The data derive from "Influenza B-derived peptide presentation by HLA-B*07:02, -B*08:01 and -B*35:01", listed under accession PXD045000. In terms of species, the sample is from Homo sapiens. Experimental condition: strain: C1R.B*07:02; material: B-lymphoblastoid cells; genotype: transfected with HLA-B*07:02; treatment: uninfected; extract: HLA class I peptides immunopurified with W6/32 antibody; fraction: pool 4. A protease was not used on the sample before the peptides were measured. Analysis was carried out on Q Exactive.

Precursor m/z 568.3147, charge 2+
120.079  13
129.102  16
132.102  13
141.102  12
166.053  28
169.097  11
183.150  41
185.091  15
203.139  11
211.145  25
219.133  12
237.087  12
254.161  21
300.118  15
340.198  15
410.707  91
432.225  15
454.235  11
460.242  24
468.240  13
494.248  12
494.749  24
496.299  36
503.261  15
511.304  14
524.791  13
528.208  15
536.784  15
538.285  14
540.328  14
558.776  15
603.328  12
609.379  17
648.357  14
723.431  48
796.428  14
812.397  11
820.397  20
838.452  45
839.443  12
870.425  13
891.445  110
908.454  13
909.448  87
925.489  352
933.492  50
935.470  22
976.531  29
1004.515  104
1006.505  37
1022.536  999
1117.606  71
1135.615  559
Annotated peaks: 132.102 [y1] | 203.139 [y2] | 340.198 [y3] | 496.299 [y4] | 609.379 [y5] | 723.431 [y6] | 838.452 [y7] | 925.489 [y8] | 1022.536 [y9] | 211.145 [b2] | 796.428 [b7] | 933.492 [b8] | 1004.515 [b9] | 908.454 [y8-NH3] | 454.235 [y8-H2O++] | 503.261 [y9-NH3++] | 494.248 [b9-NH3++] | 183.150 [a2] | 976.531 [a9] | 1135.615 [p] | 185.091 [internal PS] | 300.118 [internal PSD]
What it could be:
#1 LPSDNIRHAL: 0.99
Calculated mass: 1134.6146 Da
Error: +0.3 ppm
Protein match: Ubiquitin carboxyl-terminal hydrolase 53 (USP53, Q70EK8)
Precursor neutral mass: 1134.615 Da
Residues the ladder does not order: none